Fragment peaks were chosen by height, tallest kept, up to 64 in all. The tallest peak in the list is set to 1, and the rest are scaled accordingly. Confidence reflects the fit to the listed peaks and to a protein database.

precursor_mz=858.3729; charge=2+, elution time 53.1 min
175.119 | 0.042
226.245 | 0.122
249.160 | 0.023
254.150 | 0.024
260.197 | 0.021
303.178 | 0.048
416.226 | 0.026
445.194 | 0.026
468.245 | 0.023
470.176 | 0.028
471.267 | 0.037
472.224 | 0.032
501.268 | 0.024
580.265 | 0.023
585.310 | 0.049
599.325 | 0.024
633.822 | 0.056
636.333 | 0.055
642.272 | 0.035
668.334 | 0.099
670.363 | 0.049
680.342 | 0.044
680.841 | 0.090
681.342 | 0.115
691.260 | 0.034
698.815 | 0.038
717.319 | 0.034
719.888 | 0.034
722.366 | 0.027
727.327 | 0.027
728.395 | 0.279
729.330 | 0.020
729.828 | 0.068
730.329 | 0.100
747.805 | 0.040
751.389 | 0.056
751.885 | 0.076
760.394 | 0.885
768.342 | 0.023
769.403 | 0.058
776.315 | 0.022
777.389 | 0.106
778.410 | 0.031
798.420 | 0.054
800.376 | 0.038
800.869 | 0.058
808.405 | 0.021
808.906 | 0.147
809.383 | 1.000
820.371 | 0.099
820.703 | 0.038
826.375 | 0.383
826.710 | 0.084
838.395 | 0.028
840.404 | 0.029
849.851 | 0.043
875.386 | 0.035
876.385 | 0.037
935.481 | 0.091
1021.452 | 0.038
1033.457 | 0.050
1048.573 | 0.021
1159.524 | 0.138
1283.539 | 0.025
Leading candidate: ALS[+79.9663]M[+15.9949]AIHQAQVS[+79.9663]QR
Estimated confidence: high
Also possible: nothing close
Modified residues: phosphorylation on S3, oxidation on M4 and phosphorylation on S12; Theoretical neutral mass: 1714.7263 Da; Precursor mass error: +2.9 ppm; Share of listed intensity explained: 39%; Backbone bonds with an ion: 5 of 13; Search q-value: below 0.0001; Precursor neutral mass: 1714.731 Da
Explained peaks:
ion	m/z
y1	175.119
b3-H3PO4	254.150
y2	303.178
y8-H3PO4^2+	468.245
y3	470.176
y4-H3PO4	471.267
b5-H3PO4	472.224
b6-H3PO4	585.310
y5-H3PO4	599.325
y11-H3PO4^2+	633.822
y6-H3PO4	670.363
y12-H3PO4^2+	717.319
b7-H3PO4	722.366
y6	768.342
y7-H3PO4	798.420
p-H3PO4^2+	809.383
p-CH4SO^2+	826.375
p-NH3^2+	849.851
y8-H3PO4	935.481
y8	1033.457
y9-H3PO4	1048.573

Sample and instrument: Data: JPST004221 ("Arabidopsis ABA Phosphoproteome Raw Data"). This sample is of Arabidopsis thaliana origin. The sample: strain: Col-0; genotype: wild type; material: shoot; treatment: abscisic acid (ABA); dose: 50 µM; time: 90 min; extract: phosphopeptide enrichment (HAMMOC). Proteins were digested with trypsin. Fragment spectra were generated by HCD and measured on Q Exactive.